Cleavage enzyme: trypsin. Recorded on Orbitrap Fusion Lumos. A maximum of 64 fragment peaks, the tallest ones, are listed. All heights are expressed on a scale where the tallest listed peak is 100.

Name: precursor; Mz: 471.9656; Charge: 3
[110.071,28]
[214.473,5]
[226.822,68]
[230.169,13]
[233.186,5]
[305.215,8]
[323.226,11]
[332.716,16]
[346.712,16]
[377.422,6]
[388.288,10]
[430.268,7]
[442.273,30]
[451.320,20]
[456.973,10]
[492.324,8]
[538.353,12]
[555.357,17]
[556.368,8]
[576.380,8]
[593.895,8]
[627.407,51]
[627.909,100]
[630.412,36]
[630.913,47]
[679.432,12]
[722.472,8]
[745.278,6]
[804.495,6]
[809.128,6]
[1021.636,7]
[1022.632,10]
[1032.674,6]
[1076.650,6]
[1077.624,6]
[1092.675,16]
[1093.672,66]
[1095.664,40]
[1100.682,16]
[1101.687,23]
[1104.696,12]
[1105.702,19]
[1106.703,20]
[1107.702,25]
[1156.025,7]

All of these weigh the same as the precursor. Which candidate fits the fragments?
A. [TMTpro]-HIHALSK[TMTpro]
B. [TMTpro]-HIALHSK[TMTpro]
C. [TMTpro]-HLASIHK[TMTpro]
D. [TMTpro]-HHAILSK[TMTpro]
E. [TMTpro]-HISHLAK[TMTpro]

A, namely [TMTpro]-HIHALSK[TMTpro]. b and y ions with a match: 7 for A, 5 for B, 4 for C, 3 for D and 4 for E.

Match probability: 95%
Fragment assignments:
b1+	442.273
immonium H	110.071
y1+	451.320
b2+	555.357
b3++	346.712
y2+	538.353
tag ion	305.215
y4+	722.472
y5++	430.268